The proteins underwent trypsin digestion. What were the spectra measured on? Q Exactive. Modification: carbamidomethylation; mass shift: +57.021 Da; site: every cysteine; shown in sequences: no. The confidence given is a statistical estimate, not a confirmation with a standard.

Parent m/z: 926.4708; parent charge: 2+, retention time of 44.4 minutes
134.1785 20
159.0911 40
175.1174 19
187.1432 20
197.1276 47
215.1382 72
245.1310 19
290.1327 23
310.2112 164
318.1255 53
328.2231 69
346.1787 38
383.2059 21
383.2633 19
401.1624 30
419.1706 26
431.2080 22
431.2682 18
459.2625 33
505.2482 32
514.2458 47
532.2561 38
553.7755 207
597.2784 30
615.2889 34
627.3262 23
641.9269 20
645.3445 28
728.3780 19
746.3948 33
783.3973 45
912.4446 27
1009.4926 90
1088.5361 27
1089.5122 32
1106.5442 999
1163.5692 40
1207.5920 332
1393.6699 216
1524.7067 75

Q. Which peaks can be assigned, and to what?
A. 175.1174 y1, 783.3973 y7, 912.4446 y8, 1009.4926 y9, 505.2482 y9 2+, 1106.5442 y10, 553.7755 y10 2+, 1207.5920 y11, 1393.6699 y12, 1524.7067 y13, 215.1382 b2, 328.2231 b3, 459.2625 b4, 645.3445 b5, 746.3948 b6, 1088.5361 y10-H2O, 1089.5122 y10-NH3, 197.1276 b2-H2O, 310.2112 b3-H2O, 627.3262 b5-H2O, 728.3780 b6-H2O, 187.1432 a2, 431.2682 a4, 245.1310 internal-IM, 290.1327 internal-MW-CO, 318.1255 internal-MW, 346.1787 internal-TIM, 401.1624 internal-MWT-H2O, 419.1706 internal-MWT, 431.2080 internal-IMW, 514.2458 internal-PESTV, 532.2561 internal-TIMW, 159.0911 immonium W

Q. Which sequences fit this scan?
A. ITIMWTPPESTVTGYR
Estimated confidence: 99%
Next best: nothing close

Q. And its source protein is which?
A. Fibronectin (FN1, Q28275), residues 887 to 902 (not unique: other genes encoding it, 1).

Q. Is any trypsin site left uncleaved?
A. Zero.